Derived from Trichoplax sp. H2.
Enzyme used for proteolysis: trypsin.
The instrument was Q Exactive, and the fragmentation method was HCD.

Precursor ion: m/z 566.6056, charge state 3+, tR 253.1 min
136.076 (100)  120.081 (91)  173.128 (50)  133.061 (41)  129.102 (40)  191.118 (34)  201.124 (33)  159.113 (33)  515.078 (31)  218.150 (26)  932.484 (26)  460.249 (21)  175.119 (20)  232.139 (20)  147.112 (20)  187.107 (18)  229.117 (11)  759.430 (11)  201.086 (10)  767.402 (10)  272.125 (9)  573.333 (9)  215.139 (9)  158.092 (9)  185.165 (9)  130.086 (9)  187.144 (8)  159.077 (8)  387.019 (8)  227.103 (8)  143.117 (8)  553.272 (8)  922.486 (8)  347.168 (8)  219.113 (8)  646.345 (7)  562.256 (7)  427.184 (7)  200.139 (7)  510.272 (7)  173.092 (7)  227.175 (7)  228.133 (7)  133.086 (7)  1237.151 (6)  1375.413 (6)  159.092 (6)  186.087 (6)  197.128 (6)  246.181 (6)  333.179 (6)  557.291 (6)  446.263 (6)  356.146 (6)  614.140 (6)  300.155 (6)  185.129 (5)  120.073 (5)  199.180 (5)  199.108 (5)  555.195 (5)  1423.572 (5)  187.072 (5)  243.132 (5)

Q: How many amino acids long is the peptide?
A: The peptide has 15 residues.

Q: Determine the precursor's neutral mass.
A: Mass (neutral) 1696.795 Da, computed as (m/z − 1.00728) × 3.

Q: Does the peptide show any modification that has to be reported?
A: No, nothing to report.

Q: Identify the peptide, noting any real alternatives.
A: DAYPEEAYIAELDAK
Confidence in the match: probable

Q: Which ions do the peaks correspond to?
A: Y immonium at 136.076, y1-H2O+ at 129.102, y2-NH3+ at 201.124, y2+ at 218.150, y1+ at 147.112, y7+ at 759.430, y1-NH3+ at 130.086, a2+ at 159.077, y10-NH3++ at 553.272, y8+ at 922.486, y6+ at 646.345, int PEEA at 427.184, y2-H2O+ at 200.139, y3+ at 333.179, y5-H2O+ at 557.291, y4+ at 446.263, int PEE at 356.146, int LDA at 300.155, b2+ at 187.072

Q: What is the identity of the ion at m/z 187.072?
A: m/z 187.072 = b2+; the first 2 residues (DA), charge 1+.

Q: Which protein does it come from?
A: ATP-citrate synthase (TRIADDRAFT_22398, B3RQH9, Trichoplax adhaerens), residues 243 to 257.

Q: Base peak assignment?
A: The ion Y immonium gives the peak at m/z 136.076; it corresponds to the immonium ion of tyrosine.